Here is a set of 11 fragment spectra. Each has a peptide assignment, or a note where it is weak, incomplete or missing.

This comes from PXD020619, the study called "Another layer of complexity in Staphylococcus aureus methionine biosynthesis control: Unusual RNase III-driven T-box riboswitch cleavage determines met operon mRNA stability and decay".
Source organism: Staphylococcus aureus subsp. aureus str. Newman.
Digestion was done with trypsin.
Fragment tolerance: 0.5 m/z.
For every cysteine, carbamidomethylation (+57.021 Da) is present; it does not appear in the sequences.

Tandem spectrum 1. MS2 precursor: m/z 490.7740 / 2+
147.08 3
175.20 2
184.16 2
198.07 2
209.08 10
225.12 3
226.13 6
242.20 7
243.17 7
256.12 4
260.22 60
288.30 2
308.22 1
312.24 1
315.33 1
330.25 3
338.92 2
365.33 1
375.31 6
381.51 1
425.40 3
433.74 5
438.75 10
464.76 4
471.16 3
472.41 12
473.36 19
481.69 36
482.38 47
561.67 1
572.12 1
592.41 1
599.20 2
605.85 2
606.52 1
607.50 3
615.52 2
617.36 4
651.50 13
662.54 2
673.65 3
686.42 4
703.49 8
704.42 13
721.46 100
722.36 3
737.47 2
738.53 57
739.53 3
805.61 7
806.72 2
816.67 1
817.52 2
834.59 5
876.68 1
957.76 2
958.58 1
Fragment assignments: 147.08 (y1) | 225.12 (b2-H2O) | 226.13 (b2-NH3) | 242.20 (y2-H2O) | 260.22 (y2) | 330.25 (b3) | 375.31 (y3) | 481.69 (precursor-H2O++) | 651.50 (y5) | 703.49 (b6-H2O) | 704.42 (b6-NH3) | 721.46 (b6) | 722.36 (b6 isotope) | 738.53 (y6) | 739.53 (y6 isotope) | 834.59 (b7)
Proposed sequence: NKSYIDIK (high, 99%)
Error: -0.4 ppm
Intensity explained: 63%
Bonds covered: 5 of 7
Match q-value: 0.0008
Order not fixed by the main ion series: N1-K2, Y4-I5

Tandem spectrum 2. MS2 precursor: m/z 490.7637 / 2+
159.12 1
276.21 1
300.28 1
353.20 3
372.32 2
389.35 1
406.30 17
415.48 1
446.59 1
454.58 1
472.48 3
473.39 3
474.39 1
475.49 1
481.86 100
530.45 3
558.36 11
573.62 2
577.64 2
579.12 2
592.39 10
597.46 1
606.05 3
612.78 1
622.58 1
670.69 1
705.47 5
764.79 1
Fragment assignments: 353.20 (y6++) | 406.30 (y4) | 481.86 (precursor-H2O++) | 558.36 (b4-NH3) | 592.39 (y5) | 705.47 (y6)
Proposed sequence: QFLWSTAK (fairly high, 90%)
Error: +0.1 ppm
Intensity explained: 80%
Bonds covered: 3 of 7
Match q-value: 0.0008
Order not fixed by the main ion series: Q1-F2, S5-K8

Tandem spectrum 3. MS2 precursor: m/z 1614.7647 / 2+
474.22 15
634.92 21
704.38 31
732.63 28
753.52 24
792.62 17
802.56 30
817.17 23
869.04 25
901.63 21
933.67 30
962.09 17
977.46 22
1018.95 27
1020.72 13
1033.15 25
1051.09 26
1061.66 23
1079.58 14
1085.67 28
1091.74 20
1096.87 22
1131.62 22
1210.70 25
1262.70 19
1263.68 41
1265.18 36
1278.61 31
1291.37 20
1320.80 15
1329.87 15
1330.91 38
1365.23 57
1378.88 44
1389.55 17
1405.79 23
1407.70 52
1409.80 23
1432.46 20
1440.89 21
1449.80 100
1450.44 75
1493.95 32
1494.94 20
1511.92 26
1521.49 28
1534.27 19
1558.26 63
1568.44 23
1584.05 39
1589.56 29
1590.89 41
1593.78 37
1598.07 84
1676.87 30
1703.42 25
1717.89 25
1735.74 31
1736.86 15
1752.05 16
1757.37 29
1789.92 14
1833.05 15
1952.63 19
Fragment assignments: 474.22 (y4) | 704.38 (y6) | 977.46 (b8) | 1061.66 (b9-NH3) | 1091.74 (b19++) | 1131.62 (b10-H2O) | 1278.61 (b11) | 1330.91 (y12) | 1389.55 (b12-H2O) | 1407.70 (b12) | 1493.95 (y13) | 1494.94 (y13 isotope) | 1717.89 (b15-H2O) | 1735.74 (b15) | 1736.86 (b15 isotope)
Proposed sequence: DTDRDNFLTAEEAKEYGLIDEVMVPETK (fairly high, 90%)
Error: -1.0 ppm
Intensity explained: 21%
Bonds covered: 8 of 27
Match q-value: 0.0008
Order not fixed by the main ion series: D1-L8, T9-E11, A13-E15, G17-I19, D20-V22, M23-V24, P25-K28

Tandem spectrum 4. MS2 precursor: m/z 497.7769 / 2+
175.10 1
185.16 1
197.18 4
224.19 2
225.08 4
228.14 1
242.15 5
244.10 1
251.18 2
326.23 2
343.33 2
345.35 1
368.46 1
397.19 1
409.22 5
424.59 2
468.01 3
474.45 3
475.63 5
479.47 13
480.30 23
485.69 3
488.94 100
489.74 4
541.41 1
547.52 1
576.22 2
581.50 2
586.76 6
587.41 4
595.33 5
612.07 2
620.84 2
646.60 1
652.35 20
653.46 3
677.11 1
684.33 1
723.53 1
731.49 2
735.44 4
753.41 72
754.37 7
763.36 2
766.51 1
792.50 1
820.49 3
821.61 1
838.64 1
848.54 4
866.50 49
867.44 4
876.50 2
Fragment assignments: 225.08 (b2-NH3) | 242.15 (b2) | 343.33 (b3) | 409.22 (y3) | 488.94 (precursor-H2O++) | 595.33 (y4) | 652.35 (y5) | 653.46 (y5 isotope) | 731.49 (b6-H2O) | 735.44 (y6-H2O) | 753.41 (y6) | 754.37 (y6 isotope) | 820.49 (b7) | 821.61 (b7 isotope) | 848.54 (y7-H2O) | 866.50 (y7) | 867.44 (y7 isotope)
Proposed sequence: KLTGWYAR (high, 99%)
Error: -0.4 ppm
Intensity explained: 73%
Bonds covered: 6 of 7
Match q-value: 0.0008
Order not fixed by the main ion series: Y6-A7

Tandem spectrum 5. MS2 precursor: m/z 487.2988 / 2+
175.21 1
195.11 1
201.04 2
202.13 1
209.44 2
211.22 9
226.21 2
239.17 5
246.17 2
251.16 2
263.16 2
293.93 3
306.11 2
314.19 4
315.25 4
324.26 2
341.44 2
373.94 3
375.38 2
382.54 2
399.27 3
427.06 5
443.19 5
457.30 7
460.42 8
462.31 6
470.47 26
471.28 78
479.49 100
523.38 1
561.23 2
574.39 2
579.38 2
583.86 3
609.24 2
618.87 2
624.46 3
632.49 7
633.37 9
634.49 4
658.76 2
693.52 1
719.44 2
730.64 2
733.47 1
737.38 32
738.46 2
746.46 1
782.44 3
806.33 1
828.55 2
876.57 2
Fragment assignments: no ion series assigned
Proposed sequence: no reliable match

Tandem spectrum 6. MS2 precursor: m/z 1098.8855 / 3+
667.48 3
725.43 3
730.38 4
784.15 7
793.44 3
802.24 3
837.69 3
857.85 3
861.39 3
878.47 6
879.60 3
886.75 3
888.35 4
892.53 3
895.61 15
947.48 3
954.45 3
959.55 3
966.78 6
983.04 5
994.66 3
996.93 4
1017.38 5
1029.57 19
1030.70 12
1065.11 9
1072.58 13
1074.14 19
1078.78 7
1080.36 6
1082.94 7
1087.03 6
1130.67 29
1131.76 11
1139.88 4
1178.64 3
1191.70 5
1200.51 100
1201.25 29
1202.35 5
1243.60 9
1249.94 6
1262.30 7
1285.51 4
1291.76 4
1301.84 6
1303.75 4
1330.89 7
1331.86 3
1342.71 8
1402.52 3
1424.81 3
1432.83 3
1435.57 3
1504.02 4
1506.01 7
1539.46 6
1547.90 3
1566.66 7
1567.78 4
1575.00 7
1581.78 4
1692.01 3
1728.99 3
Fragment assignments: 1065.11 (b20++) | 1566.66 (y15) | 1567.78 (y15 isotope) | 1581.78 (b15)
Proposed sequence: AIEINDHVALVSDGFFPMGDTVELAAQHGIK (fairly high, 90%)
Error: -1.3 ppm
Intensity explained: 5%
Bonds covered: 3 of 30
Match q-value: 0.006
Order not fixed by the main ion series: A1-F15, P17-D20, T21-K31

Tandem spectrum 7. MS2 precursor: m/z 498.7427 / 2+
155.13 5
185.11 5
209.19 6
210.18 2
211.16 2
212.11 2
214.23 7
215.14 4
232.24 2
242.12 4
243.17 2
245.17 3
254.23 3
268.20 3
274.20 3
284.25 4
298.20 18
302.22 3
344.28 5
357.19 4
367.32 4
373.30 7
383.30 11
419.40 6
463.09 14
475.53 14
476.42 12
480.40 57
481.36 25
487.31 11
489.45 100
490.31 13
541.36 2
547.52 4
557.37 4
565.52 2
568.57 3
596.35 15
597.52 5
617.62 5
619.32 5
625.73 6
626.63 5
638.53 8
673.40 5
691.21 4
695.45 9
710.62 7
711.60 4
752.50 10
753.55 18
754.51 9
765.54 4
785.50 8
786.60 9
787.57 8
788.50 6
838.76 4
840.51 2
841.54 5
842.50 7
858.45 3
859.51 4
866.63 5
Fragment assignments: no ion series assigned
Proposed sequence: unknown

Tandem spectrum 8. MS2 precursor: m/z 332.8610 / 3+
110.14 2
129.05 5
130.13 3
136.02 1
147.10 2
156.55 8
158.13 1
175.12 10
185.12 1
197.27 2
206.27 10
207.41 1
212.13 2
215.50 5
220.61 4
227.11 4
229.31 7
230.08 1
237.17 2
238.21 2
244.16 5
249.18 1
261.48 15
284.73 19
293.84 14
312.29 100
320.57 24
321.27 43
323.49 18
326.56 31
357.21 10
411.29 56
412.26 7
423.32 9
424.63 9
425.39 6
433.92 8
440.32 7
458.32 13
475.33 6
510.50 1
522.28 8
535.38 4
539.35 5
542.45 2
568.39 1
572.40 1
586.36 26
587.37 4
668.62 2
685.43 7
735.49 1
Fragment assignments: 156.55 (y2++) | 175.12 (y1) | 206.27 (y3++) | 227.11 (b2-NH3) | 244.16 (b2) | 284.73 (b5-H2O++) | 293.84 (b5++) | 312.29 (y2) | 320.57 (y5++) | 326.56 (precursor-H2O+++) | 357.21 (b3) | 411.29 (y3) | 412.26 (y3 isotope) | 440.32 (b4-H2O) | 458.32 (b4) | 522.28 (y4-NH3) | 539.35 (y4) | 586.36 (b5) | 587.37 (b5 isotope) | 685.43 (b6)
Proposed sequence: SRITQVHR (high, 99%)
Error: -1.3 ppm
Intensity explained: 68%
Bonds covered: 6 of 7
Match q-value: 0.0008
Order not fixed by the main ion series: S1-R2

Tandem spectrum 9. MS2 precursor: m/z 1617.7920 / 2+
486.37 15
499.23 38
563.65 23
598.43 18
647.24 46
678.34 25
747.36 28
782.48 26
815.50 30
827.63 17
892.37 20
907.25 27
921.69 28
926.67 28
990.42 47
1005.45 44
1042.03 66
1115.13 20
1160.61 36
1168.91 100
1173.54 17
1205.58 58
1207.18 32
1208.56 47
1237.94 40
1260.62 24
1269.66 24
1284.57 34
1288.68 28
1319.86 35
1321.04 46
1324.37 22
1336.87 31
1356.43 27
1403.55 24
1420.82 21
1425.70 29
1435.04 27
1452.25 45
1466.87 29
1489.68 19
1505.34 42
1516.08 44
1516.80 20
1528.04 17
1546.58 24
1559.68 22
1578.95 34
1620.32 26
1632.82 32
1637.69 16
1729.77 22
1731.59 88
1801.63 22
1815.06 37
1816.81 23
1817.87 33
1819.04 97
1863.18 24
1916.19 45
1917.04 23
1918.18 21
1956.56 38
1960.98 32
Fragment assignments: 678.34 (b7-H2O) | 926.67 (b9) | 1205.58 (y25++) | 1260.62 (y13) | 1319.86 (y27++)
Proposed sequence: GLQKIGVETGGDLKTAYADGGPIESGNTDGEGK (medium, 75%)

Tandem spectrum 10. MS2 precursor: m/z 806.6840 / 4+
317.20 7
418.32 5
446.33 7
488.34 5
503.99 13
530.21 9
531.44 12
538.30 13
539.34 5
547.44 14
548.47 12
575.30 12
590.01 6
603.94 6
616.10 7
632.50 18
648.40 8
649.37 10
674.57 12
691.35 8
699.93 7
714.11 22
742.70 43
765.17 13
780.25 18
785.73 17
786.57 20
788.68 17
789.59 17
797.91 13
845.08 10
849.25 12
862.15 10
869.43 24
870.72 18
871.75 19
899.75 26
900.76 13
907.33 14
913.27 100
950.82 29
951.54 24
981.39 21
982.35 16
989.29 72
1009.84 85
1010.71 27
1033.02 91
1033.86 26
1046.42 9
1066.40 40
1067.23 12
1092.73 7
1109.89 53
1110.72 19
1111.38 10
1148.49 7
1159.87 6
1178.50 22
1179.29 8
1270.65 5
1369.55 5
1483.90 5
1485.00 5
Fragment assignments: 446.33 (y4) | 488.34 (b4) | 503.99 (b9++) | 547.44 (b10++) | 575.30 (y5) | 603.94 (b11++) | 632.50 (b12++) | 674.57 (y6) | 714.11 (b13++) | 742.70 (y13++) | 849.25 (y15++) | 862.15 (b16-H2O++) | 869.43 (b8) | 899.75 (y16++) | 913.27 (y25+++) | 950.82 (y26+++) | 981.39 (y17++) | 989.29 (y27+++) | 1009.84 (y18++) | 1033.02 (b19++) | 1046.42 (y9) | 1066.40 (y19++) | 1109.89 (y20++) | 1159.87 (y10) | 1178.50 (y21++ or a11) | 1270.65 (y11-NH3) | 1483.90 (y13) | 1485.00 (y13 isotope)
Proposed sequence: KMDLPNGIHSLGYTNVPVKLDKEVEGTIR (high, 99%)
Error: -0.1 ppm
Intensity explained: 63%
Bonds covered: 16 of 28
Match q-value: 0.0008
Order not fixed by the main ion series: K1-M2, P5-I8, N15-V16, P17-K19, D21-E23, G26-R29

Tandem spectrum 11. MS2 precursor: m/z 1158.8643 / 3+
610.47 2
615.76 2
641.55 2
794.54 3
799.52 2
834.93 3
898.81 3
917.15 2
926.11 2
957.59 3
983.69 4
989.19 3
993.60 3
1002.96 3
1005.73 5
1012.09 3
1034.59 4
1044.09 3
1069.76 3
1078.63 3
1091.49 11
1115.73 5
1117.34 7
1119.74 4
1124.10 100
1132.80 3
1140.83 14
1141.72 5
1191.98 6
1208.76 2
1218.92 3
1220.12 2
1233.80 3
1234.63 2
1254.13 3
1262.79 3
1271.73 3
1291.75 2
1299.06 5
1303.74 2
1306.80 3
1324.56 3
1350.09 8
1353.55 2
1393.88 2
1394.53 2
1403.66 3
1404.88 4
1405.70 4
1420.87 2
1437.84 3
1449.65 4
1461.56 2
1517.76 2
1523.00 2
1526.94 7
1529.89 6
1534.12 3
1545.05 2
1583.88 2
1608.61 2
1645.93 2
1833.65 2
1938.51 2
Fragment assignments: no ion series assigned
Proposed sequence: unassigned